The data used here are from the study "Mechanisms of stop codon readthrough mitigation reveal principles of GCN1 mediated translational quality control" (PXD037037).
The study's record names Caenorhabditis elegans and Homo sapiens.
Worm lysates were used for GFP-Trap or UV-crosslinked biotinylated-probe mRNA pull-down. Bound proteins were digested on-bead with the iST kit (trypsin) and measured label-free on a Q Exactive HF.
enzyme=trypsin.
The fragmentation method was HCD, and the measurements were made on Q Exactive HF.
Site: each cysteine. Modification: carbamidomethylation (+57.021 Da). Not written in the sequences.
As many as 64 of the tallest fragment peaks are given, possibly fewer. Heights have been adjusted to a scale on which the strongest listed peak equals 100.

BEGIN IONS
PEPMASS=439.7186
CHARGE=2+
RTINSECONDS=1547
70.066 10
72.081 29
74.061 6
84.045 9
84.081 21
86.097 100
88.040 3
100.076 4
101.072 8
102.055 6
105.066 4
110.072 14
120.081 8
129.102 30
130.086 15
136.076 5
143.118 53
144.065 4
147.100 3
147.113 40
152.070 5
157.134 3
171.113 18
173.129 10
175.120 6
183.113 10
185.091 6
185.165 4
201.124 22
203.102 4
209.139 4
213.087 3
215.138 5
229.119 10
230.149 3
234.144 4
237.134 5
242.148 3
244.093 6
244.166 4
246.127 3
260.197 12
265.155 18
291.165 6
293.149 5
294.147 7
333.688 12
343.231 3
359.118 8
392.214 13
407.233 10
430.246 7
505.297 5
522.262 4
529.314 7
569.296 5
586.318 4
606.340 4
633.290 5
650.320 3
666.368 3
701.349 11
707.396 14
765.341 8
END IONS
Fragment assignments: y1 147.11; y2 294.15; y3 407.23; y4 522.26; y5 650.32; y6 765.34; b2 229.12; y1-H2O 129.10; y1-NH3 130.09; y2-CH4SO 230.15; y5-CH4SO 586.32; y5-NH3 633.29; y6-CH4SO 701.35; a2 201.12; int(DQD) 359.12; immonium Q-NH3 84.05; immonium K-NH3 84.08; immonium L/I 86.10; immonium D 88.04; immonium Q 101.07
Top candidate: LDQDLM[Oxidation]K (confident, 99%)
Modified residues: oxidation on M6
Chemical formula: C36H63N9O14S
Calculated monoisotopic mass: 877.4215 Da
Organism: Caenorhabditis elegans
Looks chimeric with: AVTTITGSK, 2+, precursor 439.25. Ions: b2 171.11; y2 234.14; y3 291.17; y4 392.21; y5 505.30; y7 707.40